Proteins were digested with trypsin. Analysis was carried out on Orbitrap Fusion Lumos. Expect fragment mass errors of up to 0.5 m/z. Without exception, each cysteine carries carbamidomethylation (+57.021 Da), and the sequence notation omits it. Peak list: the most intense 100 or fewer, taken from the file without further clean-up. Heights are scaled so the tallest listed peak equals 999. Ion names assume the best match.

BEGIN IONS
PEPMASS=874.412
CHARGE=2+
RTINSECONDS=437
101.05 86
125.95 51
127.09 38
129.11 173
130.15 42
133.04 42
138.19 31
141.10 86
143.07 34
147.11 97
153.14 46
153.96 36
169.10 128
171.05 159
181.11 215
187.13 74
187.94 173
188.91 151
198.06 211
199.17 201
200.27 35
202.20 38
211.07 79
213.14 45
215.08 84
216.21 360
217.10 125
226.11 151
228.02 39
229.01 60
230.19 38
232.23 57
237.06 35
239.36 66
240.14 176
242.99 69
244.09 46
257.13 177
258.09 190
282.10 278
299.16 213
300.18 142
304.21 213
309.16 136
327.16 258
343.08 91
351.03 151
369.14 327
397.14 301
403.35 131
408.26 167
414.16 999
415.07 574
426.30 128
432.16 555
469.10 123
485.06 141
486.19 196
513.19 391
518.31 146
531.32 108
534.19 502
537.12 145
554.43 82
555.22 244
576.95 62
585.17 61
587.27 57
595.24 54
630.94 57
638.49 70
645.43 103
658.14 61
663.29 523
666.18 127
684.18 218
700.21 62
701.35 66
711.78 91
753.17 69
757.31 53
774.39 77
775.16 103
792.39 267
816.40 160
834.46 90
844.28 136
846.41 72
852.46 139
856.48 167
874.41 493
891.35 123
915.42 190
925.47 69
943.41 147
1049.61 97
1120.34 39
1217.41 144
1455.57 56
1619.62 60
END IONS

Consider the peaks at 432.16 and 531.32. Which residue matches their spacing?
The gap comes to 99.16. The residue that fits is valine (V), residue mass 99.07.

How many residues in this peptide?
Its length is 16 residues.

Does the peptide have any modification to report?
Nope.

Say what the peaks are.
147.11	y1
534.19	y4
663.29	y5
792.39	y6
891.35	y7
1049.61	y9
1619.62	y15
216.21	b2
432.16	b4
531.32	b5
129.11	y1-H2O
257.13	y2-H2O
258.09	y2-NH3
774.39	y6-H2O
198.06	b2-H2O
299.16	b3-H2O
414.16	b4-H2O
513.19	b5-H2O
1455.57	b14-H2O
101.05	a1

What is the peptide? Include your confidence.
QSTDVPAGTVEECVQK
Match probability: 0.99
Other contenders: none found

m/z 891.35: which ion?
Ion y7 is the peak at m/z 891.35: the last 7 residues (VEECVQK), charge 1+.

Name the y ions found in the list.
y1, y4, y5, y6, y7, y9 and y15.